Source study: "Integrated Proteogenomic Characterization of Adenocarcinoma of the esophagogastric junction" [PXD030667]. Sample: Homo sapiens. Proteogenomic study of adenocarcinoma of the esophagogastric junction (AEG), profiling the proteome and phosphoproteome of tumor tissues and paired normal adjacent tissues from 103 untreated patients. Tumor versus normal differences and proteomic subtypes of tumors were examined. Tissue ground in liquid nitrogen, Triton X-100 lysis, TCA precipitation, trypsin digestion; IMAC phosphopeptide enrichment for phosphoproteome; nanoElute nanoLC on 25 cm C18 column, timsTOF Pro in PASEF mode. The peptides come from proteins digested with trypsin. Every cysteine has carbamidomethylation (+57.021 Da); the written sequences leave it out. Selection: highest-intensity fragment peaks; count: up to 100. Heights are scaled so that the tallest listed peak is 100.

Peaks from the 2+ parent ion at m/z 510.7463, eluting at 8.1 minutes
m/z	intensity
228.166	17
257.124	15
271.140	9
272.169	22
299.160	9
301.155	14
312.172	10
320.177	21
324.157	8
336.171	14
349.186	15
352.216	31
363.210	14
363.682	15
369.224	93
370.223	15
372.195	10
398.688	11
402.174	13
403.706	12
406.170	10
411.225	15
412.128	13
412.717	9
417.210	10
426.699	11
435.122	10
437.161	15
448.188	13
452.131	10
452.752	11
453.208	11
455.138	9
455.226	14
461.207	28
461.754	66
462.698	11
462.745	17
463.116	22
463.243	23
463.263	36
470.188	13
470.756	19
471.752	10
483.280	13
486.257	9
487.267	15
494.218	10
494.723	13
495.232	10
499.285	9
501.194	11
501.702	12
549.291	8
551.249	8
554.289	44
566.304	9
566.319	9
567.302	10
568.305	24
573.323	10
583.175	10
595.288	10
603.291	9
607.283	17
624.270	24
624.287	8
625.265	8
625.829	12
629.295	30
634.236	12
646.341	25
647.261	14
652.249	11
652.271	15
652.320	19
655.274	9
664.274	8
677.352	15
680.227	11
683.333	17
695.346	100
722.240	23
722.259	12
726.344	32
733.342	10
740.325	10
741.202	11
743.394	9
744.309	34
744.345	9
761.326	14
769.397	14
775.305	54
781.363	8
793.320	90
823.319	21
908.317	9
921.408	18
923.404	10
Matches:
1) VKENT(ph)PPR: confident
Formula: C40H70N13O16P
Error: -2.0 ppm
Share of listed intensity explained: 34%
Bond coverage: 5 of 7
Residues whose order the peaks leave open: N4-T5, P7-R8
Annotation:
y2: 272.169
y3: 369.224
y5: 664.274
y6: 793.320
y7: 921.408
y7++: 461.207
b2: 228.166
b5: 652.271
y5-H3PO4: 566.304
y5-NH3: 647.261
y6-H3PO4: 695.346
y6-H2O: 775.305
b5-H3PO4: 554.289
a5: 624.270
p-H3PO4++: 461.754